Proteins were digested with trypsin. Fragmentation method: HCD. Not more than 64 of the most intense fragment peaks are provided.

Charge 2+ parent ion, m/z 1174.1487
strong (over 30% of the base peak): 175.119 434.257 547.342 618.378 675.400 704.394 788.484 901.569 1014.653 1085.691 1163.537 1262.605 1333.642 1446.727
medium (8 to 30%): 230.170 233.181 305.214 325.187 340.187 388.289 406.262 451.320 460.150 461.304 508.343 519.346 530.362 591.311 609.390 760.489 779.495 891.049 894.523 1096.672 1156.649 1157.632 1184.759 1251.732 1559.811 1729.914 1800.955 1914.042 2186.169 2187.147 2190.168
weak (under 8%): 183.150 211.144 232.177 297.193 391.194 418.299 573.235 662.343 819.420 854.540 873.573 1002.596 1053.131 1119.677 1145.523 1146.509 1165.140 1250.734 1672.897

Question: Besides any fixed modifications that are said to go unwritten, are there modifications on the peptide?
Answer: Yes, modified as follows: a TMTpro tag on the N-terminus and carbamidomethylation on C12.

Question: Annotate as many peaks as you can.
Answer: y1 = 175.119, y3 = 391.194, y5 = 591.311, y6 = 704.394, y7 = 819.420, y10 = 1163.537, y11 = 1262.605, y12 = 1333.642, y13 = 1446.727, y14 = 1559.811, y15 = 1672.897, y16 = 1729.914, y17 = 1800.955, y18 = 1914.042, b1 = 434.257, b2 = 547.342, b3 = 618.378, b4 = 675.400, b5 = 788.484, b6 = 901.569, b7 = 1014.653, b8 = 1085.691, b9 = 1184.759, y10-H2O = 1145.523, y10-NH3 = 1146.509, a1 = 406.262, a2 = 519.346, a5 = 760.489, a6 = 873.573, parent-H2O++ = 1165.140, internal-PSC[Carbamidomethyl]D = 460.150, internal-PSC[Carbamidomethyl]DI = 573.235, cleaved tag = 305.214

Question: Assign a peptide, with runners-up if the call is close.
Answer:
1) [TMTpro]-EIAGLLLAVPSC[Carbamidomethyl]DISLTDR: near certain, 99%

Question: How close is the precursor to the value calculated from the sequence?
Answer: The calculated m/z equals 1174.1467; accordingly, the error equals +1.7 ppm.

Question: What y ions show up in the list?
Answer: y1, y3, y5, y6, y7, y10, y11, y12, y13, y14, y15, y16, y17 and y18.

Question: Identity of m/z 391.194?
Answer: Ion y3 is the peak at m/z 391.194: the last 3 residues (TDR), charge 1+.

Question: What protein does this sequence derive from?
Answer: KN motif and ankyrin repeat domain-containing protein 2 (KANK2, Q63ZY3, Homo sapiens), residues 786 to 804.